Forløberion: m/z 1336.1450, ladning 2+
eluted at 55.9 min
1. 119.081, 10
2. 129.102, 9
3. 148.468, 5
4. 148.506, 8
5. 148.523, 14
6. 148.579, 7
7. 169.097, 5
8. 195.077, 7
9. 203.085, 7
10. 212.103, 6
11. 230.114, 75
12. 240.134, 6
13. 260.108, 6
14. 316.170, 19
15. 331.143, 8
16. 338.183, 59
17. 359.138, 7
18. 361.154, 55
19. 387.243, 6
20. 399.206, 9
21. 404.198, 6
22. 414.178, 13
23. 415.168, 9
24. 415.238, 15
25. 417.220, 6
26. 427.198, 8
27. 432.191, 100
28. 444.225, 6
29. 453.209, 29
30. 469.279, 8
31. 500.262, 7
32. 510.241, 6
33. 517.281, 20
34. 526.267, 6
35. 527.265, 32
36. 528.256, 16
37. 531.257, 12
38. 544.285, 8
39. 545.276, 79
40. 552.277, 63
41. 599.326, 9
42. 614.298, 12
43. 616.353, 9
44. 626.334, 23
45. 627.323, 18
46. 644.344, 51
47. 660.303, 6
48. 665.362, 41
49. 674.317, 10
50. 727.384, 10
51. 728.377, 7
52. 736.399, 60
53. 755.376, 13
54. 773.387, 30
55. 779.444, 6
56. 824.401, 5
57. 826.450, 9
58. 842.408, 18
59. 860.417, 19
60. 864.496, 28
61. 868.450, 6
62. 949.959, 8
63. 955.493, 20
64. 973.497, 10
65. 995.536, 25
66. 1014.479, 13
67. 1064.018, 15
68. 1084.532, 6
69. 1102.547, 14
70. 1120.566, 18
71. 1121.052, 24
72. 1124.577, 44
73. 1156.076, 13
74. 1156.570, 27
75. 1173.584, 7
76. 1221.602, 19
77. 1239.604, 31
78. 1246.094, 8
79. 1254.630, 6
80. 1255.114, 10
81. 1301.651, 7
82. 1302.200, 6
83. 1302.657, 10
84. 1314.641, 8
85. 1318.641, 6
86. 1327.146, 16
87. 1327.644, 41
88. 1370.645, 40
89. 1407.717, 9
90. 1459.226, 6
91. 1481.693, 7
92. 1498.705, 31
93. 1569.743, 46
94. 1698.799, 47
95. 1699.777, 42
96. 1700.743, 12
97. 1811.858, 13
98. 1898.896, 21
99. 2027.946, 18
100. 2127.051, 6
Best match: TQMALVESIEAQMDEMKAIVDRY, probability 99%
Calculated monoisotopic mass: 2670.2703 Da | Precursor mass error: +1.9 ppm | Explained intensity: 78% | Cleavages seen: 20 of 22 | Protein match: Aminoglycoside phosphotransferase domain-containing protein (Amuc_0030, B2UL88) | Protein's organism: Akkermansia muciniphila
Fragment annotation: internal MA = 203.085, b2-H2O = 212.103, b2 = 230.114, internal QM = 260.108, internal MAL = 316.170, internal QMA = 331.143, y2 = 338.183, b3 = 361.154, a4 = 404.198, b4-H2O = 414.178, b4-NH3 = 415.168, internal MALV = 415.238, b4 = 432.191, internal QMAL = 444.225, y3 = 453.209, a5 = 517.281, b5-H2O = 527.265, b5 = 545.276, y4 = 552.277, a6 = 616.353, b6-H2O = 626.334, b6-NH3 = 627.323, b6 = 644.344, y5 = 665.362, y6 = 736.399, b7-H2O = 755.376, b7 = 773.387, b8-H2O = 842.408, b8 = 860.417, y7 = 864.496, y16++ = 949.959, b9-H2O = 955.493, b9 = 973.497, y8 = 995.536, y17++ = 1014.479, y18++ = 1064.018, b10-H2O = 1084.532, b10 = 1102.547, y9 = 1124.577, y20++ = 1156.076, y20++ 13C = 1156.570, b11 = 1173.584, y21++ = 1221.602, y10 = 1239.604, b12 = 1301.651, b12 13C = 1302.657, parent-H2O++ = 1327.146, parent-H2O++ 13C = 1327.644, y11 = 1370.645, y12 = 1498.705, y13 = 1569.743, y14 = 1698.799, y15 = 1811.858, y16 = 1898.896, y17 = 2027.946

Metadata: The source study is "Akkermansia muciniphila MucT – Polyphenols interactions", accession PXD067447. The origin of the sample is Akkermansia muciniphila ATCC BAA-835. Experimental condition: strain: MucT (ATCC BAA-835); material: cells; medium: basal medium; treatment: vehicle control; time: 21 h. Peptides were produced with trypsin as the protease. MS/MS on Orbitrap Exploris 480, fragmentation by HCD.